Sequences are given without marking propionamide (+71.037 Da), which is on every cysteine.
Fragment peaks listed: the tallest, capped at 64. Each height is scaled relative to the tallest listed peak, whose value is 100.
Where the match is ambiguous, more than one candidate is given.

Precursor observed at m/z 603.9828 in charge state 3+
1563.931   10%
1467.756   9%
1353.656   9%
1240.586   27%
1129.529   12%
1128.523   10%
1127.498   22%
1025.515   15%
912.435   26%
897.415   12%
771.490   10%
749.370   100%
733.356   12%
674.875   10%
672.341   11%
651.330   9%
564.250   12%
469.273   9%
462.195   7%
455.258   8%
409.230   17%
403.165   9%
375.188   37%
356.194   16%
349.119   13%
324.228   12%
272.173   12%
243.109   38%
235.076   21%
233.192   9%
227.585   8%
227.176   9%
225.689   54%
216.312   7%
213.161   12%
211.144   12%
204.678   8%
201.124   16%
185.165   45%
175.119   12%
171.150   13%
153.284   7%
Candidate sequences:
#1 M[Oxidation]SNIPLLLYPQDHPR [0.99]
PTMs: oxidation on M1 | Calculated mass: 1808.9243 Da | Matched intensity: 39% | Bonds covered: 10 of 14 | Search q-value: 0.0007 | Precursor neutral mass: 1808.927 Da | Peptide ends: one end was not made by the enzyme | Residues whose order the peaks leave open: M1-S2, P5-L6, P10-D12
Assigned peaks:
749.37	y6
375.19	y6²⁺
912.44	y7
235.08	b2
409.23	y3
1025.52	y8
349.12	b3
272.17	y2
324.23	internal IPL
175.12	y1
672.34	b6
674.88	y11²⁺

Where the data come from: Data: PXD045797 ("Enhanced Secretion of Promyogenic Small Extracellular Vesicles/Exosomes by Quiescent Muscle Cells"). Organism of origin: Mus musculus. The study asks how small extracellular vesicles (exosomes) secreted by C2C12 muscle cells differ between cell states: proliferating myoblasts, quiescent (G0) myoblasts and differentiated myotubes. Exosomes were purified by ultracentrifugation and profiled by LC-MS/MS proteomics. Sample conditions: strain: C2C12A2 myoblast subclone; material: small extracellular vesicles (exosomes) from culture supernatant; extract: ultracentrifugation exosome pellet, SDS-PAGE in-gel trypsin digest. The digesting enzyme was trypsin. Acquisition details: instrument Orbitrap Exploris 240, fragmentation HCD.